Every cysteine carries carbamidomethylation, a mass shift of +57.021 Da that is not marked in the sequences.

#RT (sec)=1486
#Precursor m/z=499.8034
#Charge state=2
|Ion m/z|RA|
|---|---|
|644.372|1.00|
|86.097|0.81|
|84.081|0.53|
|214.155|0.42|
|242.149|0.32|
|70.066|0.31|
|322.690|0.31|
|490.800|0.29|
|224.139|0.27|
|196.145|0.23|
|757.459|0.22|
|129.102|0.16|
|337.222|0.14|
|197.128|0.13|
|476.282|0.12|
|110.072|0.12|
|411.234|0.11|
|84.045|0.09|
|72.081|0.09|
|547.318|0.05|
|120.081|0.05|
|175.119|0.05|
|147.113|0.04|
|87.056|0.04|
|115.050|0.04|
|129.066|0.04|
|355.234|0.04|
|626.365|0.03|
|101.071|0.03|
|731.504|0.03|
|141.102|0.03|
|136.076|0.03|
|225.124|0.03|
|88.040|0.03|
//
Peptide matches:
  QIIPAK(gg)SK | 0.99
Elemental formula: C44H79N13O13
Mass error: +0.2 ppm
Intensity explained: 85%
Cleavages seen: 5 of 7
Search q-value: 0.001
Protein match: ARL14 effector protein (Arl14ep, Q8BIX3)
Location: 185-192
Measured neutral mass: 997.592 Da
Annotation: 70.066 -> immonium P; 84.045 -> immonium Q-NH3; 84.081 -> immonium K-NH3; 86.097 -> immonium L/I; 101.071 -> a1+; 129.102 -> y1-H2O+; 147.113 -> y1+; 214.155 -> a2+; 224.139 -> b2-H2O+; 225.124 -> b2-NH3+; 242.149 -> b2+; 322.690 -> y5++; 337.222 -> b3-H2O+; 355.234 -> b3+; 411.234 -> PAK(gg) internal; 476.282 -> y3+; 490.800 -> parent-H2O++; 547.318 -> y4+; 626.365 -> y5-H2O+; 644.372 -> y5+; 757.459 -> y6+

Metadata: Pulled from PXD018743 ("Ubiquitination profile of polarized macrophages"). The sample comes from Mus musculus. Experimental condition: material: macrophages; treatment: interleukin-4; extract: K-ε-GG ubiquitin remnant peptide enrichment. Proteolysis was carried out with trypsin. Tandem mass spectra were obtained on Q Exactive by means of HCD fragmentation.